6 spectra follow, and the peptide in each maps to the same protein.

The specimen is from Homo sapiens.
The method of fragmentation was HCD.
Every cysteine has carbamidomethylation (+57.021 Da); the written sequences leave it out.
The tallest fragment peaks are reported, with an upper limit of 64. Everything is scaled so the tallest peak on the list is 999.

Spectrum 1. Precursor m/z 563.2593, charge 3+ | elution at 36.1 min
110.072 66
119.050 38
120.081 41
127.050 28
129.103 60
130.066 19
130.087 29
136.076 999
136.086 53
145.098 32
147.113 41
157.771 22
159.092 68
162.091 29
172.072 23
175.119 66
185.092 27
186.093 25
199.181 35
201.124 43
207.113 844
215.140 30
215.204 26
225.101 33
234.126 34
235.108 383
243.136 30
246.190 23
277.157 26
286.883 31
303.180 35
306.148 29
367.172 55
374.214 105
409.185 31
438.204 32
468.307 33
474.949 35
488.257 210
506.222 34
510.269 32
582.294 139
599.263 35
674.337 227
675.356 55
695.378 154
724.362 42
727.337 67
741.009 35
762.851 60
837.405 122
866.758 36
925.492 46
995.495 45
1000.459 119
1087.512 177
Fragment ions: 110.072 -> immonium H; 136.076 -> immonium Y; 159.092 -> immonium W; 175.119 -> y1; 207.113 -> a2; 225.101 -> SH internal; 235.108 -> b2; 303.180 -> y2; 306.148 -> b3; 367.172 -> AASH internal; 374.214 -> y3; 488.257 -> y4; 674.337 -> y5; 727.337 -> y12^2; 762.851 -> y13^2; 837.405 -> y6; 1000.459 -> y7; 1087.512 -> y8
Best hit: YAAASHSYYWNAQR
Certainty: 0.99

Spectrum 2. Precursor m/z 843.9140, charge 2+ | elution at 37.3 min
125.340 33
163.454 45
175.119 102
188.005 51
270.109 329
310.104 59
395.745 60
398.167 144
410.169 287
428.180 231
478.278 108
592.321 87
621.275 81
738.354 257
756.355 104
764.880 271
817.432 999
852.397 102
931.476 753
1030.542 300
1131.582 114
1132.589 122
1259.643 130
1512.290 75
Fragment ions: 175.119 -> y1; 270.109 -> PGD internal; 398.167 -> PGDQ internal; 410.169 -> b5-H2O; 428.180 -> b5; 478.278 -> y4; 592.321 -> y5; 756.355 -> b8; 764.880 -> y14^2; 817.432 -> y7; 931.476 -> y8; 1030.542 -> y9; 1131.582 -> y10; 1132.589 -> y10 iso1; 1259.643 -> y11
Best hit: TGPGDQTVNPQNGFVR
Certainty: 0.99

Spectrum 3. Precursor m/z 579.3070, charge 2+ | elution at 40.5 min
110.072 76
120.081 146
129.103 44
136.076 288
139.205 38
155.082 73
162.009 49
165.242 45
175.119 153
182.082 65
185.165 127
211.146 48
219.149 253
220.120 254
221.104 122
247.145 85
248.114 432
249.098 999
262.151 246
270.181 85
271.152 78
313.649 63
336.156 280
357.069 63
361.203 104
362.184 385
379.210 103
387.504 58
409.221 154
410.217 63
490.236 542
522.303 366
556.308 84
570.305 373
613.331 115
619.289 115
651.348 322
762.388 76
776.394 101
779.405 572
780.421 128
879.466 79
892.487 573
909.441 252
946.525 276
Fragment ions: 110.072 -> immonium H; 120.081 -> immonium F; 175.119 -> y1; 248.114 -> b2-H2O; 249.098 -> b2-NH3; 262.151 -> y2; 361.203 -> b3-H2O; 362.184 -> b3-NH3; 379.210 -> b3; 409.221 -> y3; 490.236 -> b4-NH3; 522.303 -> y4; 570.305 -> prec-H2O^2; 619.289 -> b5-NH3; 651.348 -> y5; 762.388 -> y6-NH3; 779.405 -> y6; 892.487 -> y7
Best hit: QHLQELFSR
Certainty: 0.99

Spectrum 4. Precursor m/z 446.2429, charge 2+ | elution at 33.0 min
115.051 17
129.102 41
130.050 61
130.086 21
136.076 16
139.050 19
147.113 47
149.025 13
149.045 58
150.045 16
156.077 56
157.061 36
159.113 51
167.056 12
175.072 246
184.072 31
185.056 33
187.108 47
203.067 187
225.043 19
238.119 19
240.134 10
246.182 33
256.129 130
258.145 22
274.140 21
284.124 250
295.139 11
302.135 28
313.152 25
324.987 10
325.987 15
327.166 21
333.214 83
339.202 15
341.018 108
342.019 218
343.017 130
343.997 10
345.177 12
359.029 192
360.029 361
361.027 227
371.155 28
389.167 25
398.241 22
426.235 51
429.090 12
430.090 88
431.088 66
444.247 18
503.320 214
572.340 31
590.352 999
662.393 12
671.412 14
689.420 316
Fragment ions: 129.102 -> y1-H2O; 130.086 -> y1-NH3; 147.113 -> y1; 159.113 -> SV-CO internal; 175.072 -> a2; 185.056 -> b2-H2O; 187.108 -> SV internal; 203.067 -> b2; 240.134 -> SGL-H2O internal; 246.182 -> y2; 258.145 -> SGL internal; 274.140 -> a3; 284.124 -> b3-H2O; 302.135 -> b3; 333.214 -> y3; 345.177 -> SGLS internal; 371.155 -> b4-H2O; 389.167 -> b4; 503.320 -> y5; 572.340 -> y6-H2O; 590.352 -> y6; 671.412 -> y7-H2O; 689.420 -> y7
Best hit: N[Deamidated]SVSGLSVK
Certainty: 0.99

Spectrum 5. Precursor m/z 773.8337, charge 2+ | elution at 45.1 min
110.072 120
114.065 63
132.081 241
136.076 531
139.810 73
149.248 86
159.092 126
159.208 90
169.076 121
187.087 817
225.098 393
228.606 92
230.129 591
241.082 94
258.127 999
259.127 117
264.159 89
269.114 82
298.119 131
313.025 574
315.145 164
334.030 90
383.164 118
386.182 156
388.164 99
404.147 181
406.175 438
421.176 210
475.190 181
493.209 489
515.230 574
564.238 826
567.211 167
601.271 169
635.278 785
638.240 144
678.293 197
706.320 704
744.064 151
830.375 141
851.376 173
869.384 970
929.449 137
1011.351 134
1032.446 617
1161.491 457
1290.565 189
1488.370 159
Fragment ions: 110.072 -> immonium H; 136.076 -> immonium Y; 159.092 -> immonium W; 225.098 -> SH internal; 230.129 -> a2; 258.127 -> b2; 269.114 -> y2; 315.145 -> WQ internal; 386.182 -> b3; 388.164 -> y3-H2O; 406.175 -> y3; 421.176 -> QEY internal; 475.190 -> y4-H2O; 493.209 -> y4; 515.230 -> b4; 564.238 -> y5; 635.278 -> y6; 678.293 -> b5; 706.320 -> y7; 851.376 -> y8-H2O; 869.384 -> y8; 1032.446 -> y9; 1161.491 -> y10
Best hit: AWQEYYAAASHSY
Certainty: 0.99

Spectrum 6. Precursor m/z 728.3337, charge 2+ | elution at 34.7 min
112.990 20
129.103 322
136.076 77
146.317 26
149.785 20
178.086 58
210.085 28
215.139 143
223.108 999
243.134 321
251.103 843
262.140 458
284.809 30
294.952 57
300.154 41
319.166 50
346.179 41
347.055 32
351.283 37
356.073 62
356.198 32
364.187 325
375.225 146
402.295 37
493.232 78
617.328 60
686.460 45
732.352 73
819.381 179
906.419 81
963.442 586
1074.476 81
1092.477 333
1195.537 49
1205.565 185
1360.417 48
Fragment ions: 136.076 -> immonium Y; 215.139 -> LE-CO internal; 223.108 -> a2; 243.134 -> LE internal; 251.103 -> b2; 262.140 -> y2; 300.154 -> LEG internal; 346.179 -> b3-H2O; 364.187 -> b3; 375.225 -> y3; 493.232 -> b4; 617.328 -> y5; 732.352 -> y6; 819.381 -> y7; 906.419 -> y8; 963.442 -> y9; 1074.476 -> y10-H2O; 1092.477 -> y10; 1205.565 -> y11
Best hit: SYLEGSSDNQLKD
Certainty: 0.99

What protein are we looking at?
Probable ATP-dependent RNA helicase DDX20 (DDX20, Q9UHI6).

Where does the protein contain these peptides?
QHLQELFSR (298-306), NSVSGLSVK (499-507), TGPGDQTVNPQNGFVR (617-632), SYLEGSSDNQLKD (672-684), AWQEYYAAASHSY (783-795), YAAASHSYYWNAQR (788-801).

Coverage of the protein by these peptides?
Coverage by residue: 66 of 824 (8%).